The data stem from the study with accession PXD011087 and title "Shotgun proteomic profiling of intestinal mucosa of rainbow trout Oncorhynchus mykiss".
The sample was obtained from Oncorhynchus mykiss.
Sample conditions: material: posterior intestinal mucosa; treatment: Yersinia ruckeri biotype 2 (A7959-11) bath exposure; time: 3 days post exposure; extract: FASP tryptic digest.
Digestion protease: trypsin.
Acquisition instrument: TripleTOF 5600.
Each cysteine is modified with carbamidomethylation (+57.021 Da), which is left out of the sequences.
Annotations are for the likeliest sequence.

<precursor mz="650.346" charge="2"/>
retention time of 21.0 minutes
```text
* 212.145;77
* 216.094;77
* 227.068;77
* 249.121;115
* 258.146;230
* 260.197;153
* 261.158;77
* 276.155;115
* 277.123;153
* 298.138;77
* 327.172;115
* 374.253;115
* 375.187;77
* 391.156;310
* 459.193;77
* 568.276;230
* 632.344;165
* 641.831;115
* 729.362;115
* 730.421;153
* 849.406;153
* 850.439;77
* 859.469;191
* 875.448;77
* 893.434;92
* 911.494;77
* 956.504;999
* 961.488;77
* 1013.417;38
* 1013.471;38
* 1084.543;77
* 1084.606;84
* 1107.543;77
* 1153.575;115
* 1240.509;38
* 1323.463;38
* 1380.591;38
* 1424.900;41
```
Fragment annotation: y2+ = 276.155 | y7+ = 730.421 | y9+ = 956.504 | y10+ = 1084.606 | b2+ = 216.094 | b11+ = 1153.575 | y2-H2O+ = 258.146 | b3-NH3+ = 327.172 | b9-H2O+ = 893.434 | prec-NH3++ = 641.831 | internal PEA = 298.138 | internal PEANGV = 568.276
Best match: NTKPEANGVLEK, high
Formula: C55H94N16O20 | Cleavages seen: 5 of 11 | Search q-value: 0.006 | Source protein: Chloride intracellular channel protein (A0A8C7RG92) | Organism: Oncorhynchus mykiss